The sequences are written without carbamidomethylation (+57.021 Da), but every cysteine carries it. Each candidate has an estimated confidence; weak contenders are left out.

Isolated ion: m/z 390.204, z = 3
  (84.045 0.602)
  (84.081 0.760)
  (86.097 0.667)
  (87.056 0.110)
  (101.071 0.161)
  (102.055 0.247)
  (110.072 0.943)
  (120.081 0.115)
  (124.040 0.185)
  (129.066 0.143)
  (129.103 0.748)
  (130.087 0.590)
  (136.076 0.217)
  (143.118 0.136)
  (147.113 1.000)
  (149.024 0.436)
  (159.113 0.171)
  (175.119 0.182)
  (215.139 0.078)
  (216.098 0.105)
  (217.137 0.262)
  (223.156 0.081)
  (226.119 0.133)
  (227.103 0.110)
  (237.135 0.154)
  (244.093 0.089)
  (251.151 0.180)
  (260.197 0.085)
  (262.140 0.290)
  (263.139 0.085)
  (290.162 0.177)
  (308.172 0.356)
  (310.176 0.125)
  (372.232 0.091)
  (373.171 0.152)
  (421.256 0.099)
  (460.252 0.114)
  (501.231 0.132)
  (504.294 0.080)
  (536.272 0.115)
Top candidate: AVHLTEQGADK
Estimated probability: 90%
PTMs: none | Elemental formula: C49H81N15O18 | Calculated monoisotopic mass: 1167.5884 Da | Explained intensity: 75% | Cleavages seen: 4 of 10 | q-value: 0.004 | From protein: Protein translocase subunit SecA 1 (secA1, Q99VM2) | Protein's organism: Staphylococcus aureus
Peak identities: 84.045 Imm-E-H2O | 84.081 Imm-K-NH3 | 86.097 Imm-L/I | 101.071 Imm-Q | 102.055 Imm-E | 110.072 Imm-H | 129.066 internal-GA | 129.103 y1-H2O | 130.087 y1-NH3 | 143.118 a2 | 147.113 y1 | 215.139 internal-LT | 223.156 internal-HL-CO | 237.135 internal-VH | 244.093 internal-GAD | 251.151 internal-HL | 262.140 y2 | 290.162 b3-H2O | 308.172 b3 | 373.171 y4-NH3 | 421.256 b4 | 501.231 y5-NH3 | 504.294 b5-H2O

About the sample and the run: The material is from Staphylococcus aureus. The sample: strain: SA191REV (sequence type 239); material: cells; medium: LB. Enzymatic digestion was performed using trypsin. Data were collected on Q Exactive HF.